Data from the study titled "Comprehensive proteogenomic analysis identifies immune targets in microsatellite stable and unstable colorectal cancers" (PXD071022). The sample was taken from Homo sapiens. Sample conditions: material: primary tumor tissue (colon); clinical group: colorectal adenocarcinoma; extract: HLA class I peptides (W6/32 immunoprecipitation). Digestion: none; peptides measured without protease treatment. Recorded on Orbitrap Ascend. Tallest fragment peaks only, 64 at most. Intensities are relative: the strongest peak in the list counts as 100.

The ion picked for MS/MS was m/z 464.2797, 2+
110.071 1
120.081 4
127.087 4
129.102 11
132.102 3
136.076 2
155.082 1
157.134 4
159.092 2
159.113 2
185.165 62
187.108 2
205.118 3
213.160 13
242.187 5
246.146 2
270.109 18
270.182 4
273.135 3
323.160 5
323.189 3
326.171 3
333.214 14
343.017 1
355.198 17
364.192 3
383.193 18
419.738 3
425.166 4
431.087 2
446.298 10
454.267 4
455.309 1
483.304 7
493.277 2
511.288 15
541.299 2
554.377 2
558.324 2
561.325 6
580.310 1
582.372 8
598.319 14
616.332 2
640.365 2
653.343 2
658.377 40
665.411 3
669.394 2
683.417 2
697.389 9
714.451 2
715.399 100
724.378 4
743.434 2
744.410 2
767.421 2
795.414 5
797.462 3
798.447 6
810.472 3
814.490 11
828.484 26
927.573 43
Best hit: VLGPDLKSV [0.99]
PTMs: none
Molecular formula: C42H74N10O13
Calculated monoisotopic mass: 926.5437 Da
Precursor error: +1.3 ppm
Protein match: Macrophage-stimulating protein receptor (MST1R, Q04912)
Protein positions: 80-88
Protein's organism: Homo sapiens
Marked peaks:
m/z 715.399: y7+
m/z 185.165: a2+
m/z 658.377: y6+
m/z 828.484: y8+
m/z 383.193: internal LGPD
m/z 270.109: internal GPD
m/z 333.214: y3+
m/z 213.160: b2+
m/z 446.298: y4+
m/z 697.389: y7-H2O+
m/z 561.325: y5+
m/z 242.187: a3+
m/z 270.182: b3+
m/z 127.087: internal GP-CO
m/z 454.267: internal PDLK
m/z 810.472: b8+
m/z 326.171: internal PDL
m/z 205.118: y2+
m/z 187.108: y2-H2O+
m/z 541.299: internal PDLKS
m/z 640.365: y6-H2O+
m/z 155.082: internal GP